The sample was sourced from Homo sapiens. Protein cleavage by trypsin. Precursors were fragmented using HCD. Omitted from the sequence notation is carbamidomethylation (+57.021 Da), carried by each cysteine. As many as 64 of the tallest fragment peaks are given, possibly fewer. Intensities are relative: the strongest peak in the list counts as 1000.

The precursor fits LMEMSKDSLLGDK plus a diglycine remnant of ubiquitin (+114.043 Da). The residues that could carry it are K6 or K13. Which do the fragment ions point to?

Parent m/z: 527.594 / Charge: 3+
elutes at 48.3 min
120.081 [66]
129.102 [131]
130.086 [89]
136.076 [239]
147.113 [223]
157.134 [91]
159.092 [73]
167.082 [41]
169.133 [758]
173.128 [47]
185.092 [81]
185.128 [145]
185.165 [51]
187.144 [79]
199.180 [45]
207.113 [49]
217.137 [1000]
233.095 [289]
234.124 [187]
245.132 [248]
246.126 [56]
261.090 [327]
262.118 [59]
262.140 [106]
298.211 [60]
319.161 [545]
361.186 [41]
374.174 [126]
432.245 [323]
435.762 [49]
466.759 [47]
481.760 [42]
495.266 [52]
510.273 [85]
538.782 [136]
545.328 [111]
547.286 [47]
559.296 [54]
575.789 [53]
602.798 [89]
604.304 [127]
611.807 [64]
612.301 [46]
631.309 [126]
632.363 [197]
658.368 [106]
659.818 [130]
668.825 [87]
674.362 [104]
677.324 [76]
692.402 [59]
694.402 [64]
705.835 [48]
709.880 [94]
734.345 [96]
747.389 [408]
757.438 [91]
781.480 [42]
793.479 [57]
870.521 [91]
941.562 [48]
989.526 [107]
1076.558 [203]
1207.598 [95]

The ions y3+ at 319.161, y4+ at 432.245 and y7+ at 747.389 fit K6 and not K13. The site of modification is K6; the peptide is LMEMSK[GG]DSLLGDK.

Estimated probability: 99%
Ions assigned:
y1+: 147.113
y2+: 262.140
y3+: 319.161
y4+: 432.245
y5+: 545.328
y6+: 632.363
y7+: 747.389
y8+: 989.526
y8++: 495.266
y9+: 1076.558
y9++: 538.782
y10+: 1207.598
y10++: 604.304
y11++: 668.825
y12++: 734.345
b2+: 245.132
b3+: 374.174
y1-H2O+: 129.102
y1-NH3+: 130.086
y11-H2O++: 659.818
a2+: 217.137
internal-ME-CO: 233.095
internal-ME: 261.090